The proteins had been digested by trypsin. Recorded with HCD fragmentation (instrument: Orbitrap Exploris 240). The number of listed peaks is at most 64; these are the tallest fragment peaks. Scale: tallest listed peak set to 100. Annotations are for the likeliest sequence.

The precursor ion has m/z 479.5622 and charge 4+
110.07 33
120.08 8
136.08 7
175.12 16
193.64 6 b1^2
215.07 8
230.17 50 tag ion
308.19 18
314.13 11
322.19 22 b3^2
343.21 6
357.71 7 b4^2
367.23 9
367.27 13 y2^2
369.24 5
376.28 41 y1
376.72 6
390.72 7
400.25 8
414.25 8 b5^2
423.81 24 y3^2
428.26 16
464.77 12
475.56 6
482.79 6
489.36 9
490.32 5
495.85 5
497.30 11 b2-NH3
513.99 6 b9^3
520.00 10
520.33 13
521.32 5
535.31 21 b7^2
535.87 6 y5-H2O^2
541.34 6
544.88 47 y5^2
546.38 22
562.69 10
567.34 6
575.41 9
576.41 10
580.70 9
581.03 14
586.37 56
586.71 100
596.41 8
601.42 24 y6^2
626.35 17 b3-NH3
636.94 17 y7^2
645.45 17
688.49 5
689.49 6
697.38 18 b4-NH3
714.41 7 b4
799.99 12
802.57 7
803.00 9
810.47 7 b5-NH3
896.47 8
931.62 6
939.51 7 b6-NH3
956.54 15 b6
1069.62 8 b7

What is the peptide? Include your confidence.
{"[+229.1629]-RQEALELIK[+229.1629]K[+229.1629]": "confident, 99%"}

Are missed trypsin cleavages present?
No cut occurred after R1 and K9, so the count is 2.

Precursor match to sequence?
The theoretical m/z is 479.5631, which gives an error of -2.0 ppm.